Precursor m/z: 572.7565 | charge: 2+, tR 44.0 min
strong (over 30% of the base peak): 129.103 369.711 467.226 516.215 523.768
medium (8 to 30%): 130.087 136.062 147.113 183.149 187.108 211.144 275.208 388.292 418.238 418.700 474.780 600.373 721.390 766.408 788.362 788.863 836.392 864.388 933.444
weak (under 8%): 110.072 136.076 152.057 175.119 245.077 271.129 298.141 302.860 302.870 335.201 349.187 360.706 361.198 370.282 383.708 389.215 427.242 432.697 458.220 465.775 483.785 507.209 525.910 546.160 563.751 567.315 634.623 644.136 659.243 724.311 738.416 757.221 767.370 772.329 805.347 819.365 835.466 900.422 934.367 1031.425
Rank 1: IPS(ph)S(ph)PDLKK, almost certain
Formula: C44H79N11O20P2
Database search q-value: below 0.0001
Species: Homo sapiens
Observed mass: 1143.498 Da
Ion assignments: y1-H2O at 129.103, y1-NH3 at 130.087, y1 at 147.113, a2 at 183.149, b2 at 211.144, y2 at 275.208, y6-H3PO4(2+) at 335.201, y3-H2O at 370.282, y3 at 388.292, y7-H3PO4(2+) at 418.700, y8-H3PO4(2+) at 467.226, y8-H2O(2+) at 507.209, y8(2+) at 516.215, p-H3PO4(2+) at 523.768, p-H2O(2+) at 563.751, y5 at 600.373, internal-PS(ph)S(ph)PD at 644.136, b6-H3PO4 at 659.243, b6 at 757.221, y6 at 767.370, b7-H3PO4 at 772.329, y7-H3PO4 at 836.392, b8-H3PO4 at 900.422, y8-H3PO4 at 933.444, y7 at 934.367, y8 at 1031.425

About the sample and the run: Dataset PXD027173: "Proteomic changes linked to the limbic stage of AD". The sample was prepared from Homo sapiens. Experimental condition: material: brain tissue, entorhinal cortex; clinical group: Alzheimer's disease (Braak stage III-IV); extract: Fe(III)-IMAC phosphopeptide enrichment. Protein cleavage by trypsin. The fragmentation method was HCD, and the measurements were made on Q Exactive HF.